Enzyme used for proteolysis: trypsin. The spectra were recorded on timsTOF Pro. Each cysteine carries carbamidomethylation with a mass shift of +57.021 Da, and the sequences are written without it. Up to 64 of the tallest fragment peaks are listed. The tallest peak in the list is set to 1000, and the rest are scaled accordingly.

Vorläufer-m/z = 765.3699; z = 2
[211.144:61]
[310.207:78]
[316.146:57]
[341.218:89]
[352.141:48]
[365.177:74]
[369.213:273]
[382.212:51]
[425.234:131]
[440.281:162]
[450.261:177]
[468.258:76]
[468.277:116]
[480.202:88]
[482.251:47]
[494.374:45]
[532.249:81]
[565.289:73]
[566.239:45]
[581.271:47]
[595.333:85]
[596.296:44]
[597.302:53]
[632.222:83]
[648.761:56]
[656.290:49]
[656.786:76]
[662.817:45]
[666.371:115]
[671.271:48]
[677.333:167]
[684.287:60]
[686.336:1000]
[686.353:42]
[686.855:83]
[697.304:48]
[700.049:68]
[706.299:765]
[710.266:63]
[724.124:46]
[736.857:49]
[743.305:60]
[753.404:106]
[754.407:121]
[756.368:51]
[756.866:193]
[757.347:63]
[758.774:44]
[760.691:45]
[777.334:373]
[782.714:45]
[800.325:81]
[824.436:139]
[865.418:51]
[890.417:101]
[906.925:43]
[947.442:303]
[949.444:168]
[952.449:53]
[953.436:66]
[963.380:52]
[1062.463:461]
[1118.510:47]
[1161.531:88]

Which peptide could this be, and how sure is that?
GTPIVDGLAPEDMSK
Reliability: firm
Competing matches: n/a

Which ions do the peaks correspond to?
365.177 → y(3)
480.202 → y(4)
706.299 → y(6)
777.334 → y(7)
890.417 → y(8)
947.442 → y(9)
1062.463 → y(10)
1161.531 → y(11)
581.271 → y(11)++
686.336 → y(13)++
736.857 → y(14)++
369.213 → b(4)
468.277 → b(5)
753.404 → b(8)
824.436 → b(9)
677.333 → y(13)-H2O++
450.261 → b(5)-H2O
565.289 → b(6)-H2O
440.281 → a(5)
756.368 → p-H2O++
756.866 → p-NH3++
211.144 → int PI
310.207 → int PIV
425.234 → int PIVD
482.251 → int PIVDG
595.333 → int PIVDGL

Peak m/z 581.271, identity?
The peak at m/z 581.271 comes from y(11)++, that is, the last 11 residues (VDGLAPEDMSK), charge 2+.

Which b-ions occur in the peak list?
b4, b5, b8 and b9.